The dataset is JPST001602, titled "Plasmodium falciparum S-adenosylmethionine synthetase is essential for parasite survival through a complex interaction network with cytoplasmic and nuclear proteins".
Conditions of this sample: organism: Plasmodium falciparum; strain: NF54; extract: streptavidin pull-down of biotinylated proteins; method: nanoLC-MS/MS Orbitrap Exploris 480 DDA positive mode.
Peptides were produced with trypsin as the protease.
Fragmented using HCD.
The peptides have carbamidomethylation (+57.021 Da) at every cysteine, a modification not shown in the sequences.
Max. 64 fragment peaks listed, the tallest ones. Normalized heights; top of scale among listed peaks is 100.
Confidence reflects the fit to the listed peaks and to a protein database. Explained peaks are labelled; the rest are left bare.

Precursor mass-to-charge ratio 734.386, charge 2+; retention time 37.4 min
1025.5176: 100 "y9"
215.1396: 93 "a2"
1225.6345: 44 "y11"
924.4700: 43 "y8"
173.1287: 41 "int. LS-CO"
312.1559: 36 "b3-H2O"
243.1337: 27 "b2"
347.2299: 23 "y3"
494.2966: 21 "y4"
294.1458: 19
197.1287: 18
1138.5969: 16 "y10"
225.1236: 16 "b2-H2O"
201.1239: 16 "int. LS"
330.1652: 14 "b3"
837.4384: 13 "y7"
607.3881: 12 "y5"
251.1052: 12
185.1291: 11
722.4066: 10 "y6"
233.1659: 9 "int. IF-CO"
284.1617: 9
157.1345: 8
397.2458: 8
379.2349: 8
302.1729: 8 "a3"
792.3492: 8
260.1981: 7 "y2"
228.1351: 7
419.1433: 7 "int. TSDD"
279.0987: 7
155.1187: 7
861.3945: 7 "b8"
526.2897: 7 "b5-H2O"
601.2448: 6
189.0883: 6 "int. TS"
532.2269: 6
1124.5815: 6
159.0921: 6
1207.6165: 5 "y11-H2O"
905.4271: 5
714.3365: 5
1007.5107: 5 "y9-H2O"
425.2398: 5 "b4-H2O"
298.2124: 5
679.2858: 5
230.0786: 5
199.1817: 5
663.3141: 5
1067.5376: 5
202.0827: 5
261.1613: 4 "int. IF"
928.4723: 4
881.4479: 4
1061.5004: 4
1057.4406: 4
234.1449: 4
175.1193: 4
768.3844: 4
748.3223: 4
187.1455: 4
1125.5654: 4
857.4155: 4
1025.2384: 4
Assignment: ELSITSDDIFSLK 99%
Calculated monoisotopic mass: 1466.7504 Da
Share of listed intensity explained: 72%
Cleavages seen: 10 of 12
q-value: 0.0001
Neutral mass: 1466.757 Da